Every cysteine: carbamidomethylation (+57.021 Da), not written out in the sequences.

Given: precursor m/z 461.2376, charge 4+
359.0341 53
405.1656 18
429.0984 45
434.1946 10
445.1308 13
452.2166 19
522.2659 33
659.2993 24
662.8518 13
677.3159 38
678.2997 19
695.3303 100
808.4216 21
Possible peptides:
- WAM[+15.9949]LGAAGFIIPEALNK with an aluminium ion in place of three protons (+23.958 Da) (unlocalised) (confidence 0.30)
- W[+15.9949]AMLGAAGFIIPEALNK plus an aluminium ion in place of three protons (+23.958 Da), site not determined (confidence 0.10)
Peaks accounted for for the leading candidate: b3 = 405.1656 | y13^2 = 662.8518 | y6-18 = 677.3159 | y6-17 = 678.2997 | y6 = 695.3303 | y7 = 808.4216

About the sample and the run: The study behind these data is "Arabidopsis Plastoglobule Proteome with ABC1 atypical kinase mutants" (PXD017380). The sample comes from Arabidopsis thaliana. Recorded for this sample: strain: Col-0; time: 2.5 weeks growth; medium: soil, 16 hour photoperiod. Protease: trypsin. What were the spectra measured on? Q Exactive.